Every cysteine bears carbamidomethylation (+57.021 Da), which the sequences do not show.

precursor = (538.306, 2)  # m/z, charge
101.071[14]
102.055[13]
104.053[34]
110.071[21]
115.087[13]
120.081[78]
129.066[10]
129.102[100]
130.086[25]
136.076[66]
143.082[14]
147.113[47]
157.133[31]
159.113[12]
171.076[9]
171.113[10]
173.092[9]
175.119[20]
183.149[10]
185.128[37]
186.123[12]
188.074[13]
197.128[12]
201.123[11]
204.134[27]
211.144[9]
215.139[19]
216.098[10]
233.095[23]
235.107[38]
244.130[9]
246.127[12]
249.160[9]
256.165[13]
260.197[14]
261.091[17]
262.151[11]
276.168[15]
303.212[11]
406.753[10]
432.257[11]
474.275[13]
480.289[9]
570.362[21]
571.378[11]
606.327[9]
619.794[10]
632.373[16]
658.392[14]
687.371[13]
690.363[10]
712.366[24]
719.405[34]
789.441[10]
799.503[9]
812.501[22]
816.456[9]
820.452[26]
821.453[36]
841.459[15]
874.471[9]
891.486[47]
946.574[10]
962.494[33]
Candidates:
1. LAATSSLLSGR [good]
Modifications: none; Cleavages seen: 6 of 10
Fragment assignments: 157.13 (a2), 175.12 (y1), 185.13 (b2), 256.17 (b3), 432.26 (y4), 632.37 (y6), 719.41 (y7), 820.45 (y8), 874.47 (y9-NH3), 891.49 (y9)

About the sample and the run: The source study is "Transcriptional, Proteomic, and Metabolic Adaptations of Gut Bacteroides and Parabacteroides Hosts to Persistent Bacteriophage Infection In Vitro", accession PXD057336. Digestion of the proteins employed trypsin. Spectra from Orbitrap Exploris 480, fragmentation method HCD.